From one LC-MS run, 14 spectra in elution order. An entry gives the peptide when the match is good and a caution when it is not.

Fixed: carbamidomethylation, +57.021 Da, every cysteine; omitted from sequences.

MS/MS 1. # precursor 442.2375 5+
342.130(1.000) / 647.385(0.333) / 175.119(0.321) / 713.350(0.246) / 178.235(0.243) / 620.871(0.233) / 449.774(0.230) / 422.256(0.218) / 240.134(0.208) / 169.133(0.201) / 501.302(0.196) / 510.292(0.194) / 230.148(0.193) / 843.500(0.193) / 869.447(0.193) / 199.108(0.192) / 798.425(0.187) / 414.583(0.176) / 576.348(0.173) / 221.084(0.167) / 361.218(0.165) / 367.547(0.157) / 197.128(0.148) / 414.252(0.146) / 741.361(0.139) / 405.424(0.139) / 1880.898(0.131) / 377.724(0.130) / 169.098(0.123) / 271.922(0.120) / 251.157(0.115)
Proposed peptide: ADSRES[Phospho]LKPATKPVASKSVR (prob. 0.45) / ADS[Phospho]RESLKPATKPVASKSVR (prob. 0.40)
Fragment ions (first sequence): 175.119 y(1), 361.218 y(3), 576.348 y(5), 647.385 y(6), 843.500 y(8), 422.256 y(8) 2+, 620.871 y(12) 2+, 414.252 y(12) 3+, 741.361 b(7)-H3PO4, 869.447 b(8)-H3PO4, 414.583 y(12) 3+ isotope

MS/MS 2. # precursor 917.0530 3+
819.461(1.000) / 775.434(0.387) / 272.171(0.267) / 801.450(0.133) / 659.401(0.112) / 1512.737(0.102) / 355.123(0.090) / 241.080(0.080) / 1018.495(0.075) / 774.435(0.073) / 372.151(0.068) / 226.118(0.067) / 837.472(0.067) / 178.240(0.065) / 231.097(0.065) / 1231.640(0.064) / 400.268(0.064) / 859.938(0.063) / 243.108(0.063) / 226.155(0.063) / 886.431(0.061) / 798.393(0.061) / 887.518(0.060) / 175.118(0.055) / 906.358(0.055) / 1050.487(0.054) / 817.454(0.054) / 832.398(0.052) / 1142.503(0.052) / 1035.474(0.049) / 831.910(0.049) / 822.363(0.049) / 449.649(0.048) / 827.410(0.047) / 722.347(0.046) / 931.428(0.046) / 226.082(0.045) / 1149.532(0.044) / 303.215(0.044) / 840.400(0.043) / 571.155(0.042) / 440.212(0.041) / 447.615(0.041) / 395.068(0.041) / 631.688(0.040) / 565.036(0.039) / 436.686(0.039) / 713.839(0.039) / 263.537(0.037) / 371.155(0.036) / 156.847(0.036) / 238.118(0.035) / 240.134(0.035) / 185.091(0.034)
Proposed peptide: EENQTGPTTT[Phospho]PS[Phospho]DTQDLDMKKPR (prob. 0.25) / EENQT[Phospho]GPTTTPS[Phospho]DTQDLDMKKPR (prob. 0.10) / EENQTGPTT[Phospho]TPS[Phospho]DTQDLDMKKPR (prob. 0.10) / EENQTGPT[Phospho]TTPS[Phospho]DTQDLDMKKPR (prob. 0.10) / another sequence or form (prob. 0.45)
Fragment ions (first sequence): 175.118 y(1), 272.171 y(2), 400.268 y(3), 659.401 y(5), 774.435 y(6), 887.518 y(7), 1231.640 y(10), 1512.737 y(13)-H3PO4, 241.080 b(2)-H2O, 355.123 b(3)-H2O, 231.097 a(2), 372.151 internal-ENQ

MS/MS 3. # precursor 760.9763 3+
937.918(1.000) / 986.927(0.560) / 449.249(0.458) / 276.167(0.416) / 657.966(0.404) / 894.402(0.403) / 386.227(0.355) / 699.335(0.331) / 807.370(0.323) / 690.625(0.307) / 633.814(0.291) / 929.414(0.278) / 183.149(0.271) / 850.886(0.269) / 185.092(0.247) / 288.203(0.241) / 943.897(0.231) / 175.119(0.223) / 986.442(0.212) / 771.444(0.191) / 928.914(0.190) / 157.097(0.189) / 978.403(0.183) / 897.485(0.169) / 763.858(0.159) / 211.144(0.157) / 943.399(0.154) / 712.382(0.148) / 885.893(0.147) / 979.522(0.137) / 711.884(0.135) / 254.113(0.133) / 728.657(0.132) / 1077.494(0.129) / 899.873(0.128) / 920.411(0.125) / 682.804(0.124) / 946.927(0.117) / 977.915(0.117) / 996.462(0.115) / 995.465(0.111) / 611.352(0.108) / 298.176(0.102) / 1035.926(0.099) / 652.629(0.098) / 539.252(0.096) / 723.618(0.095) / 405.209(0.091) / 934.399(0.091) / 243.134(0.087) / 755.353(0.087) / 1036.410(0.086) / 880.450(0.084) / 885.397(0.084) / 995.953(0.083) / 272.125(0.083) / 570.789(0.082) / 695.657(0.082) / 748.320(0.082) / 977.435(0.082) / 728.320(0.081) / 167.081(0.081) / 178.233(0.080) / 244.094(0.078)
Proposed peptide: LPSSSSEMGS[Phospho]QDGS[Phospho]PLRETR (prob. 0.99)
Fragment ions: 175.119 y(1), 276.167 y(2), 405.209 y(3), 771.444 y(6), 386.227 y(6) 2+, 995.465 y(8), 211.144 b(2), 298.176 b(3), 897.485 y(8)-H3PO4, 449.249 y(8)-H3PO4 2+, 570.789 y(10)-H3PO4 2+, 682.804 y(12)-H3PO4 2+, 748.320 y(13)-H3PO4 2+, 899.873 y(16)-H3PO4 2+, 183.149 a(2), 728.320 precursor-H3PO4 3+, 254.113 internal-PSS-H2O, 272.125 internal-PSS, 728.657 precursor-H3PO4 3+ isotope, 996.462 y(8) isotope

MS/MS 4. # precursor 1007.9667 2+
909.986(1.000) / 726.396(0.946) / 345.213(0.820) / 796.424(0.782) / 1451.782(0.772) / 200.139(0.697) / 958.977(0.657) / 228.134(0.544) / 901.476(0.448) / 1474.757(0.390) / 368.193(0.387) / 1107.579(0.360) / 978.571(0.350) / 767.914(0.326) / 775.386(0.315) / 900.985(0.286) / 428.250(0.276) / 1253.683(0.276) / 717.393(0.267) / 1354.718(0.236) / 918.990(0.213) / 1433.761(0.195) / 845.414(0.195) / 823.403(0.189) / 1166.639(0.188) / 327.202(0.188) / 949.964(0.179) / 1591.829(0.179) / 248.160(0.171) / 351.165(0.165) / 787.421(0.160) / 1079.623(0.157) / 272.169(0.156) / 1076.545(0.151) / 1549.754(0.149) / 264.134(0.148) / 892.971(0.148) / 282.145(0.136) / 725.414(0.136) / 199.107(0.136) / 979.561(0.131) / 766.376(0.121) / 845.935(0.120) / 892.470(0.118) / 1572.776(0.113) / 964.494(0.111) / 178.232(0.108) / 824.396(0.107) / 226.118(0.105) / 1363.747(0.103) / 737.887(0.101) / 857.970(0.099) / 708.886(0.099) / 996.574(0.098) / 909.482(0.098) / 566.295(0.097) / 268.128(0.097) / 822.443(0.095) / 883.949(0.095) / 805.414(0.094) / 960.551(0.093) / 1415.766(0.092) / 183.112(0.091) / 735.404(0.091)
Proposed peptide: NLGT[Phospho]PTSSTPRPSIT[Phospho]PTK (prob. 0.95)
Fragment ions: 248.160 y(2), 345.213 y(3), 823.403 y(7), 1076.545 y(9), 1549.754 y(14), 775.386 y(14) 2+, 228.134 b(2), 327.202 y(3)-H2O, 428.250 y(4)-H3PO4, 725.414 y(7)-H3PO4, 978.571 y(9)-H3PO4, 1079.623 y(10)-H3PO4, 1166.639 y(11)-H3PO4, 1253.683 y(12)-H3PO4, 1354.718 y(13)-H3PO4, 1451.782 y(14)-H3PO4, 726.396 y(14)-H3PO4 2+, 766.376 y(14)-H2O 2+, 845.414 y(16)-H3PO4 2+, 268.128 b(3)-NH3, 368.193 b(4)-H3PO4, 566.295 b(6)-H3PO4, 200.139 a(2), 958.977 precursor-H3PO4 2+, 199.107 internal-PT

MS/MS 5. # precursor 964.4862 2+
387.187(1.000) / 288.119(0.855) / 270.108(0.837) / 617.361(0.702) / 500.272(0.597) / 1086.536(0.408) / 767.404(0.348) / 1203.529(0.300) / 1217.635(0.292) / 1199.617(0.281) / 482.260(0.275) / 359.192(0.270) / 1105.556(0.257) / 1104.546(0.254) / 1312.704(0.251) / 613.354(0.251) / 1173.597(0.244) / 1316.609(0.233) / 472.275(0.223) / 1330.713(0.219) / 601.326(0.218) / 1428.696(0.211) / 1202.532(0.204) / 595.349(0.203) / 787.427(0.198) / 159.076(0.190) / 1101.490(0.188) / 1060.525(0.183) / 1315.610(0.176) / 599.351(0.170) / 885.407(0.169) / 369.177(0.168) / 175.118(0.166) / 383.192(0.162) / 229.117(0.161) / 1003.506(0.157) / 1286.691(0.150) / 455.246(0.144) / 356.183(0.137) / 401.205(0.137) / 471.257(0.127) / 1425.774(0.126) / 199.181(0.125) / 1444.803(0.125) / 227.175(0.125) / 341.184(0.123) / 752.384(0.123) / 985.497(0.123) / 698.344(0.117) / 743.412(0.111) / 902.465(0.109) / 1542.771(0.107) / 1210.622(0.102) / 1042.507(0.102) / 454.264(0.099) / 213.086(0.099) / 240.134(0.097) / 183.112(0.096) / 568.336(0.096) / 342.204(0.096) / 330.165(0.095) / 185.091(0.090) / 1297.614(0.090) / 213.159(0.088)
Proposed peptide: GTEVIIITTDTS[Phospho]PSGTKK (prob. 0.95)
Fragment ions: 617.361 y(6), 885.407 y(8), 1101.490 y(10), 1202.532 y(11), 1315.610 y(12), 1428.696 y(13), 159.076 b(2), 288.119 b(3), 387.187 b(4), 500.272 b(5), 613.354 b(6), 599.351 y(6)-H2O, 787.427 y(8)-H3PO4, 902.465 y(9)-H3PO4, 1003.506 y(10)-H3PO4, 1104.546 y(11)-H3PO4, 1217.635 y(12)-H3PO4, 1297.614 y(12)-H2O, 1330.713 y(13)-H3PO4, 270.108 b(3)-H2O, 369.177 b(4)-H2O, 482.260 b(5)-H2O, 595.349 b(6)-H2O, 359.192 a(4), 472.275 a(5), 185.091 internal-PS, 199.181 internal-II-CO, 213.159 internal-VI, 227.175 internal-II, 229.117 internal-EV, 330.165 internal-TEV, 342.204 internal-EVI, 471.257 internal-PSGTK, 1105.556 y(11)-H3PO4 isotope, 1203.529 y(11) isotope, 1316.609 y(12) isotope

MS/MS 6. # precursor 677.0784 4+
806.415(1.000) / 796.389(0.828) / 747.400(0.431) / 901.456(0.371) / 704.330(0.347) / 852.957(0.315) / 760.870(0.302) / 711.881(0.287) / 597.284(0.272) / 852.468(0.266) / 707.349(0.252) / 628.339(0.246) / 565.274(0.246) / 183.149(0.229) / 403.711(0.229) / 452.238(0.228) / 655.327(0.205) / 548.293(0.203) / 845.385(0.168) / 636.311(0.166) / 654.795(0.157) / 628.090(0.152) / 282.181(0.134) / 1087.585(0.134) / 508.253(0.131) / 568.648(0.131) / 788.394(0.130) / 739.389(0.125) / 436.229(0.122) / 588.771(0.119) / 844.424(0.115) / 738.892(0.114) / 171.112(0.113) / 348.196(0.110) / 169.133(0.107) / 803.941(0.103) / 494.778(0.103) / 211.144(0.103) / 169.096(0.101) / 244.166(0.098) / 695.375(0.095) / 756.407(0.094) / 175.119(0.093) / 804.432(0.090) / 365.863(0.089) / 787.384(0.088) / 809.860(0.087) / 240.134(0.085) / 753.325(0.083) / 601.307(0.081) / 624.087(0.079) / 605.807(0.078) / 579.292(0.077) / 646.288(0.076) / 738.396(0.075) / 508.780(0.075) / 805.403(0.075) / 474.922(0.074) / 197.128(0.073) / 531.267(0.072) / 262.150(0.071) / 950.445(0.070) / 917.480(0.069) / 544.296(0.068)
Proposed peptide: VAAGHELQPLAIVDQRPSS[Phospho]RAS[Phospho]SR (prob. 0.30) / VAAGHELQPLAIVDQRPS[Phospho]SRAS[Phospho]SR (prob. 0.25) / VAAGHELQPLAIVDQRPS[Phospho]S[Phospho]RASSR (prob. 0.25) / VAAGHELQPLAIVDQRPSS[Phospho]RASS[Phospho]R (prob. 0.05)
Fragment ions (first sequence): 175.119 y(1), 262.150 y(2), 753.325 y(12) 2+, 809.860 y(13) 2+, 845.385 y(14) 2+, 950.445 y(16) 2+, 171.112 b(2), 436.229 b(5), 565.274 b(6), 806.415 b(8), 403.711 b(8) 2+, 452.238 b(9) 2+, 508.780 b(10) 2+, 1087.585 b(11), 544.296 b(11) 2+, 628.339 b(18) 3+, 597.284 y(10)-H3PO4 2+, 654.795 y(11)-H3PO4 2+, 704.330 y(12)-H3PO4 2+, 760.870 y(13)-H3PO4 2+, 796.389 y(14)-H3PO4 2+, 901.456 y(16)-H3PO4 2+, 788.394 b(8)-H2O, 183.149 internal-PL-CO, 211.144 internal-PL, 282.181 internal-PLA, 508.253 internal-HELQ

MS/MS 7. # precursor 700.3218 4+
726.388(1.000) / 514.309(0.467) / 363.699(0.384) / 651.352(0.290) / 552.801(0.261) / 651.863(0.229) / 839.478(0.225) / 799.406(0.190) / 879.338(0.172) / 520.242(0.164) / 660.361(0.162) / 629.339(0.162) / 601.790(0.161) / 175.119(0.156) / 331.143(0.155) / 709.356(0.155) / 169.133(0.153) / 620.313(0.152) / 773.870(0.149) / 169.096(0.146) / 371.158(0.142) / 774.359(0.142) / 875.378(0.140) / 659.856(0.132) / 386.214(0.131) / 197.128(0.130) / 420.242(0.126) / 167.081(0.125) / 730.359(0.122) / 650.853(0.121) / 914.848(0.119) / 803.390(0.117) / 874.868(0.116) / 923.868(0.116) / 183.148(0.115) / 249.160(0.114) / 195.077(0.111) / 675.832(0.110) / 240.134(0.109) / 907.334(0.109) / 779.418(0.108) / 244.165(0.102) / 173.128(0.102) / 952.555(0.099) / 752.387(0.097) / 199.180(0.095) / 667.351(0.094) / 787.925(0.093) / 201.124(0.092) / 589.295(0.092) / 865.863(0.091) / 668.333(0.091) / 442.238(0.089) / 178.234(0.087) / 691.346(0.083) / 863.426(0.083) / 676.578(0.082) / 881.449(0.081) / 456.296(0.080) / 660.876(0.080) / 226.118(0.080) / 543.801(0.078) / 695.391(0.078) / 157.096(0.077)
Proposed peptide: LGCLSHKS[Phospho]DSCSDFTAILPDKPNR (prob. 0.25) / LGCLSHKSDSCS[Phospho]DFTAILPDKPNR (prob. 0.20) / LGCLSHKSDS[Phospho]CSDFTAILPDKPNR (prob. 0.20) / LGCLS[Phospho]HKSDSCSDFTAILPDKPNR (prob. 0.15) / another sequence or form (prob. 0.20)
Fragment ions (first sequence): 175.119 y(1), 386.214 y(3), 514.309 y(4), 629.339 y(5), 726.388 y(6), 363.699 y(6) 2+, 839.478 y(7), 420.242 y(7) 2+, 952.555 y(8), 331.143 b(3), 923.868 b(16) 2+, 875.378 b(23) 3+, 709.356 y(6)-NH3, 879.338 b(15)-H2O 2+, 874.868 b(16)-H3PO4 2+, 914.848 b(16)-H2O 2+, 675.832 precursor-H3PO4 4+, 173.128 internal-LS-CO, 201.124 internal-LS

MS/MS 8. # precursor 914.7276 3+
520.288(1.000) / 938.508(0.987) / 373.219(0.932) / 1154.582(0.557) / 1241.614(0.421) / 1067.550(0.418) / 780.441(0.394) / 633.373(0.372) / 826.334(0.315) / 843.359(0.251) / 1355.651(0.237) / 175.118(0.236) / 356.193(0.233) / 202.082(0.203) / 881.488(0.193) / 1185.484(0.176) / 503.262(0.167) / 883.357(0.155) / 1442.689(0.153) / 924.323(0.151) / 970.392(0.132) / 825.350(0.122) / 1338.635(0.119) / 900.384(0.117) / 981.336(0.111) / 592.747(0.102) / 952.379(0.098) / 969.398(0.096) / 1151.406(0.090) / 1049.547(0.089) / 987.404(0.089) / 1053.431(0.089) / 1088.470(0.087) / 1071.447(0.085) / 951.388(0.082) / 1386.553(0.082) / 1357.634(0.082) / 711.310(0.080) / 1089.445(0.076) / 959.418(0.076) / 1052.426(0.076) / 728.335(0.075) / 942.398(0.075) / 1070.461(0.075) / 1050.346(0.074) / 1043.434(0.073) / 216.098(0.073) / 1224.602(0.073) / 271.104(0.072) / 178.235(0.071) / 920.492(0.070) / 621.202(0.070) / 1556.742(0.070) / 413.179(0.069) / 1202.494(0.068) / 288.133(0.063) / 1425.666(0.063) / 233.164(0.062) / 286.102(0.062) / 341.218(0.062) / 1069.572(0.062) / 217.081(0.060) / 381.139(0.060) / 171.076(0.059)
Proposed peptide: QGS[Phospho]RESTDGSTNSNSSEGTFIFPTR (prob. 0.65) / QGSRES[Phospho]TDGSTNSNSSEGTFIFPTR (prob. 0.25) / QGSREST[Phospho]DGSTNSNSSEGTFIFPTR (prob. 0.05)
Fragment ions (first sequence): 175.118 y(1), 373.219 y(3), 520.288 y(4), 633.373 y(5), 780.441 y(6), 881.488 y(7), 938.508 y(8), 1067.550 y(9), 1154.582 y(10), 1241.614 y(11), 1355.651 y(12), 1442.689 y(13), 1556.742 y(14), 1185.484 b(22) 2+, 356.193 y(3)-NH3, 503.262 y(4)-NH3, 920.492 y(8)-H2O, 1049.547 y(9)-H2O, 1338.635 y(12)-NH3, 1425.666 y(13)-NH3, 621.202 b(5)-NH3, 728.335 b(7)-H3PO4, 843.359 b(8)-H3PO4, 900.384 b(9)-H3PO4, 981.336 b(9)-NH3, 987.404 b(10)-H3PO4, 1202.494 b(12)-H3PO4, 202.082 internal-NS, 216.098 internal-TN, 217.081 internal-ES

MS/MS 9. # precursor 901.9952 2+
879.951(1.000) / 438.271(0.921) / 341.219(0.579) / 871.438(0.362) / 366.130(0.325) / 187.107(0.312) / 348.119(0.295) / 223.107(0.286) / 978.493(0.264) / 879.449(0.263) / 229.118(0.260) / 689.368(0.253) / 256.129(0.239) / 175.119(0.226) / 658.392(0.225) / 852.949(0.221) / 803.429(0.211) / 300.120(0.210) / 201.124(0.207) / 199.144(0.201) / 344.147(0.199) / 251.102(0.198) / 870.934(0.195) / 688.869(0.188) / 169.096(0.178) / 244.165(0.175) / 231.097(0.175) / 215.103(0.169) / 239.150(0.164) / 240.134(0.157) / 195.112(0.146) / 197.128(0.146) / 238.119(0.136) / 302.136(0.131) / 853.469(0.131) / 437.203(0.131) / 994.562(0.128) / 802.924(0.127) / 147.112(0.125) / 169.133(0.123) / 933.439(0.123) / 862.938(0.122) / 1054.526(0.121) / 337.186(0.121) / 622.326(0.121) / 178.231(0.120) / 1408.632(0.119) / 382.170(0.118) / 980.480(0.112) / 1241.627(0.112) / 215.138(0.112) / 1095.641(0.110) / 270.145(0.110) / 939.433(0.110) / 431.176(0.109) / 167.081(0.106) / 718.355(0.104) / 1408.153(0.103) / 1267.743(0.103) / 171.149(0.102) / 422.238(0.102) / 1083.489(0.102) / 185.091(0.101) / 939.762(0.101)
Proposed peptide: VVITQS[Phospho]PGKYVLPPPK (prob. 0.75) / VVIT[Phospho]QSPGKYVLPPPK (prob. 0.15)
Fragment ions (first sequence): 147.112 y(1), 244.165 y(2), 341.219 y(3), 438.271 y(4), 1095.641 y(10), 802.924 y(14) 2+, 199.144 b(2), 1267.743 b(12)-H3PO4, 171.149 a(2), 803.429 y(14) 2+ isotope

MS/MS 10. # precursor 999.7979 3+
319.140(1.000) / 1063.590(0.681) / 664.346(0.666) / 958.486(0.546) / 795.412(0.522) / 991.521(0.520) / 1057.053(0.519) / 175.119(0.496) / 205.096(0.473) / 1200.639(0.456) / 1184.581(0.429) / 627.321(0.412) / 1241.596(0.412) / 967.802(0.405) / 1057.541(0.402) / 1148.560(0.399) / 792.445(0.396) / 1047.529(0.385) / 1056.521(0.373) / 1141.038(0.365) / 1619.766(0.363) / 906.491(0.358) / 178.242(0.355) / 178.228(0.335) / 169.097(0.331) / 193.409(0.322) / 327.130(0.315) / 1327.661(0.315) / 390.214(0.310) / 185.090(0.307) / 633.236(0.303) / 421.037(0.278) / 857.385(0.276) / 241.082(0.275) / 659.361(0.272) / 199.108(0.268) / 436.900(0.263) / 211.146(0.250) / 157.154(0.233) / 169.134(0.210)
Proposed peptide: FGNVDADS[Phospho]PVEETIQDHSALKSSMLAR (prob. 0.65) / FGNVDADSPVEET[Phospho]IQDHSALKSSMLAR (prob. 0.25)
Fragment ions (first sequence): 175.119 y(1), 664.346 y(6), 792.445 y(7), 1063.590 y(10), 1200.639 y(11), 958.486 y(17) 2+, 1056.521 y(19) 2+, 205.096 b(2), 319.140 b(3), 1047.529 y(19)-H2O 2+, 1148.560 y(21)-H3PO4 2+, 1241.596 y(23)-H3PO4 2+

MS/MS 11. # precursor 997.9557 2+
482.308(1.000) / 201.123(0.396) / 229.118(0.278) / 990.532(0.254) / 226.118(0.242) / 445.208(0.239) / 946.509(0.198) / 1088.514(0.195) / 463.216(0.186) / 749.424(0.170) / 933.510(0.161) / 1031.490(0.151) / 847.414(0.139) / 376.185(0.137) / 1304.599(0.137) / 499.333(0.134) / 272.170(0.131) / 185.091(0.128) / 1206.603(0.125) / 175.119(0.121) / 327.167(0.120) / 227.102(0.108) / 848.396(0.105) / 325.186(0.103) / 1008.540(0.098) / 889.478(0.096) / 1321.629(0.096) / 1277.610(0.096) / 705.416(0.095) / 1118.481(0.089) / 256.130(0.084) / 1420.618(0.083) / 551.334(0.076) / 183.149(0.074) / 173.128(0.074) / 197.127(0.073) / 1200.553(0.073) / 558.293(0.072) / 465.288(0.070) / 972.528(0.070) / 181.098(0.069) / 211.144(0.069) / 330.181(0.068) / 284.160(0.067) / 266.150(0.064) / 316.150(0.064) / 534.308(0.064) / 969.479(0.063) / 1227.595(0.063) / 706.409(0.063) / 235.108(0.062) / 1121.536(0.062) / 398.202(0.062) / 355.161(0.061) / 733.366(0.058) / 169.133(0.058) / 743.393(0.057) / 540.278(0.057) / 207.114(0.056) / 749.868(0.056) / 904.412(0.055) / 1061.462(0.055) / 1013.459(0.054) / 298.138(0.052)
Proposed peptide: DLFSLDSEGPSPTS[Phospho]PPLR (prob. 0.98)
Fragment ions: 175.119 y(1), 482.308 y(4), 847.414 y(7), 1031.490 y(9), 1088.514 y(10), 1304.599 y(12), 229.118 b(2), 376.185 b(3), 463.216 b(4), 465.288 y(4)-NH3, 551.334 y(5)-H3PO4, 749.424 y(7)-H3PO4, 933.510 y(9)-H3PO4, 990.532 y(10)-H3PO4, 1206.603 y(12)-H3PO4, 1321.629 y(13)-H3PO4, 445.208 b(4)-H2O, 558.293 b(5)-H2O, 201.123 a(2), 183.149 internal-PL-CO, 185.091 internal-PS, 207.114 internal-FS-CO, 211.144 internal-PL, 235.108 internal-FS, 298.138 internal-SLD-H2O, 316.150 internal-SLD

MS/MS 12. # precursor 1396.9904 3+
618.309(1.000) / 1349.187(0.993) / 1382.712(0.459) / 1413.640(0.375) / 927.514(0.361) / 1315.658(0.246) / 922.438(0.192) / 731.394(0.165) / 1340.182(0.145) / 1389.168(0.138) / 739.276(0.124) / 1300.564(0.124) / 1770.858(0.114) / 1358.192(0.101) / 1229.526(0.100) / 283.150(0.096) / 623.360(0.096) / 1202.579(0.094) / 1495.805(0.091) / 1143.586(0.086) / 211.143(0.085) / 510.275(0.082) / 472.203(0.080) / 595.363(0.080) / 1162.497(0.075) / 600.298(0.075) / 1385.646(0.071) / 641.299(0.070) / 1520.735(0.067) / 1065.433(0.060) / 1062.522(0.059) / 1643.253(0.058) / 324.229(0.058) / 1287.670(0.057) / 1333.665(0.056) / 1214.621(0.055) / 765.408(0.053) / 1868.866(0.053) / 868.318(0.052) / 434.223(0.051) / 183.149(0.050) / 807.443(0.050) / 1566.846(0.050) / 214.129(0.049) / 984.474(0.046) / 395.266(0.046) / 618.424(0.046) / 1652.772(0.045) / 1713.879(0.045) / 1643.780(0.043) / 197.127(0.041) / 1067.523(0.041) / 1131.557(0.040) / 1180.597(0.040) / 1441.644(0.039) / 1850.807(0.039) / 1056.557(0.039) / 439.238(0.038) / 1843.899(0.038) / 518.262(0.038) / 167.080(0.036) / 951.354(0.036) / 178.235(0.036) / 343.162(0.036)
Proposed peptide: APMPLLPSPPPPEPESSEDPIS[Phospho]PPEPQDLSSSICKEEK (prob. 0.45) / APMPLLPSPPPPEPESS[Phospho]EDPISPPEPQDLSSSICKEEK (prob. 0.05) / APMPLLPSPPPPEPES[Phospho]SEDPISPPEPQDLSSSICKEEK (prob. 0.05) / another sequence or form (prob. 0.45)
Fragment ions (first sequence): 1067.523 y(9), 1180.597 y(10), 1520.735 y(13), 1843.899 y(16), 922.438 y(16) 2+, 1643.253 y(29) 2+, 510.275 b(5), 623.360 b(6), 807.443 b(8), 595.363 a(6)

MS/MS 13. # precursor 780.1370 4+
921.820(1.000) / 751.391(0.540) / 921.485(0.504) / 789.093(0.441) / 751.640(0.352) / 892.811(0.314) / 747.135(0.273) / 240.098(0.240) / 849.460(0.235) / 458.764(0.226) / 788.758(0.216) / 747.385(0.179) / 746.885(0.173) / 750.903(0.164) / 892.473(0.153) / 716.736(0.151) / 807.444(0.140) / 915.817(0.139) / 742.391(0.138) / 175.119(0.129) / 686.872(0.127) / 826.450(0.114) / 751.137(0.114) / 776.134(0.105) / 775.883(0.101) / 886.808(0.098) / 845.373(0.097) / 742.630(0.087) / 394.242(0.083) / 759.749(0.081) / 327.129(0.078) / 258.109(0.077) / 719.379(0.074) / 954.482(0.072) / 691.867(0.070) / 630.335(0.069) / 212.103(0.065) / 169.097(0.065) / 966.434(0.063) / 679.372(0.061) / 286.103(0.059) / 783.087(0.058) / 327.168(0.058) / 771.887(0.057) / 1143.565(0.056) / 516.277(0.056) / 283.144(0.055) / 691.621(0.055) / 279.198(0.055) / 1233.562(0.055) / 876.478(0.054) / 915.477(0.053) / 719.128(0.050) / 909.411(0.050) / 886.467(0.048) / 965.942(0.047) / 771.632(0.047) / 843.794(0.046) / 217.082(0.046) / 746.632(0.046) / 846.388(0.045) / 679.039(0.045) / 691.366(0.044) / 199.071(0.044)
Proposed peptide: EQS[Phospho]ESLSELRQHLQLVEDETELLRR (prob. 0.45) / EQSES[Phospho]LSELRQHLQLVEDETELLRR (prob. 0.30) / EQSESLS[Phospho]ELRQHLQLVEDETELLRR (prob. 0.20)
Fragment ions (first sequence): 175.119 y(1), 279.198 y(4) 2+, 394.242 y(6) 2+, 458.764 y(7) 2+, 516.277 y(8) 2+, 630.335 y(10) 2+, 686.872 y(11) 2+, 750.903 y(12) 2+, 807.444 y(13) 2+, 679.039 y(16) 3+, 716.736 y(17) 3+, 759.749 y(18) 3+, 788.758 y(19) 3+, 826.450 y(20) 3+, 258.109 b(2), 1143.565 y(9)-NH3, 742.391 y(12)-NH3 2+, 240.098 b(2)-H2O, 327.129 b(3)-H3PO4, 775.883 precursor-NH3 4+, 679.372 y(16) 3+ isotope, 776.134 precursor-NH3 4+ isotope, 789.093 y(19) 3+ isotope

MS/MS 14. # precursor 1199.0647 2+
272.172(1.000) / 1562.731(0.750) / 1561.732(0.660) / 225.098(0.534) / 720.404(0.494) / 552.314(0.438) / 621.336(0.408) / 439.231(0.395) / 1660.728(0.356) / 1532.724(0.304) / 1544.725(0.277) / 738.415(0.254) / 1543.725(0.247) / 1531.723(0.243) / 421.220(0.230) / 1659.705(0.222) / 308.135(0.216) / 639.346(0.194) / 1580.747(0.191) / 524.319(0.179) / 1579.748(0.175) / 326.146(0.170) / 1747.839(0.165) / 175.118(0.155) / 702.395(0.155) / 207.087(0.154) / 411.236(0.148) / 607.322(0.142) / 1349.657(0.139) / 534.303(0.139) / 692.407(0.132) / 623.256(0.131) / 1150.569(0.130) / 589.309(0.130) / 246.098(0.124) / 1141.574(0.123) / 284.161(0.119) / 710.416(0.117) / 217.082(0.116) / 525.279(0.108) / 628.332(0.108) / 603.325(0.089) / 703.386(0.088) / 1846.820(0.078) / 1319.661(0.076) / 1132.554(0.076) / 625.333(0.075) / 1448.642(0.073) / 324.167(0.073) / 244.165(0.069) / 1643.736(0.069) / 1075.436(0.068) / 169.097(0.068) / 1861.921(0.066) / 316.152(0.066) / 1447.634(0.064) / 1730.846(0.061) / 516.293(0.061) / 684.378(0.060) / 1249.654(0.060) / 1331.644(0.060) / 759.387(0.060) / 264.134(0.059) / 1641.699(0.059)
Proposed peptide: HSTLLSVPDSTLASMFSPSS[Phospho]PR (prob. 0.95)
Fragment ions: 175.118 y(1), 272.172 y(2), 623.256 y(5), 1075.436 y(9), 1447.634 y(13), 1659.705 y(15), 225.098 b(2), 326.146 b(3), 439.231 b(4), 552.314 b(5), 639.346 b(6), 738.415 b(7), 525.279 y(5)-H3PO4, 1349.657 y(13)-H3PO4, 1561.732 y(15)-H3PO4, 1641.699 y(15)-H2O, 1747.839 y(17)-H3PO4, 207.087 b(2)-H2O, 308.135 b(3)-H2O, 421.220 b(4)-H2O, 534.303 b(5)-H2O, 621.336 b(6)-H2O, 720.404 b(7)-H2O, 411.236 a(4), 524.319 a(5), 710.416 a(7), 284.161 internal-SVP, 1448.642 y(13) isotope, 1562.731 y(15)-H3PO4 isotope

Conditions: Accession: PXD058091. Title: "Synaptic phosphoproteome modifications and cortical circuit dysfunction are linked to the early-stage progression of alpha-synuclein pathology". Sample origin: Mus musculus. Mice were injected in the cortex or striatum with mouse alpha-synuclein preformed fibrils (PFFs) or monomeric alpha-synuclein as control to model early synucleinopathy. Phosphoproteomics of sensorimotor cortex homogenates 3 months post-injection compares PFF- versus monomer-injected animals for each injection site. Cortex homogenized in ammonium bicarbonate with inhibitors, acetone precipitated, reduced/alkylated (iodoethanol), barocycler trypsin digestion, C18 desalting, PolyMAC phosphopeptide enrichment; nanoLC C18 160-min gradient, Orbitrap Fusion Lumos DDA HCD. The protein sample was treated with trypsin for digestion. The mass spectrometer used was Orbitrap Fusion Lumos, with HCD as the fragmentation method.